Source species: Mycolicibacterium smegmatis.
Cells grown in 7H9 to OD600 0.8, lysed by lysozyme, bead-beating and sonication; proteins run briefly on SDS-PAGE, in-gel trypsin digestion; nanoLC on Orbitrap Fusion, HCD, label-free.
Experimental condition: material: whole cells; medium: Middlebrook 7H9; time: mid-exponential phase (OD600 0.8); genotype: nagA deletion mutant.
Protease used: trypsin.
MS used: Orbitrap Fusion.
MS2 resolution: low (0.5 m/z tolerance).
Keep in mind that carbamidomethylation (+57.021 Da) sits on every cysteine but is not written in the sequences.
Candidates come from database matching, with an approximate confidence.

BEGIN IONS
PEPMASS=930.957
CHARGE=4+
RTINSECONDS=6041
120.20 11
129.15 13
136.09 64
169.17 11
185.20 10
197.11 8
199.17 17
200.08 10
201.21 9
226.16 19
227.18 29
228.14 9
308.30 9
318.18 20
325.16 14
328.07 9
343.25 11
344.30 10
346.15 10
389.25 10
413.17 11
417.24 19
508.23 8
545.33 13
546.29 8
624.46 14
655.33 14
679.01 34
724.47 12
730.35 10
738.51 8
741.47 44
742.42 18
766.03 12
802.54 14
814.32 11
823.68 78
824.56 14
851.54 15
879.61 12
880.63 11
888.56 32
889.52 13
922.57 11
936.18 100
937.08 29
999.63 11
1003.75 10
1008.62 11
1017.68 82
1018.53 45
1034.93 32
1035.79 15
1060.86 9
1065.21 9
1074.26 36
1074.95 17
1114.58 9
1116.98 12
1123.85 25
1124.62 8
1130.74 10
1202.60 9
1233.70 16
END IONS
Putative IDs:
- LGHDTSLAHGPFPEADPQYLVEDTIEFPVQVNGK (confidence 0.99)
Bonds covered: 15 of 33 | Protein's organism: Mycolicibacterium smegmatis | Stretches of unproven order: L1-H3, D4-F12, P13-E14, P17-Q18, E22-T24, I25-E26, P28-V29, N32-K34
Interpreted peaks:
318.18: y3+
417.24: y4+
545.33: y5+
741.47: y7+
888.56: y8+
1130.74: y10+
738.51: y13++
308.30: b3+
1233.70: b12+
730.35: b14++
766.03: b15++
823.68: b16++
936.18: b18++
679.01: b19+++
1074.26: b20++
1123.85: b21++
129.15: y1-H2O+
1008.62: b19-H2O++
1065.21: b20-H2O++
1114.58: b21-H2O++
724.47: b7+ or y7-NH3+
1017.68: y9+ or b19++
120.20: Imm-F
136.09: Imm-Y
742.42: y7+ iso1
889.52: y8+ iso1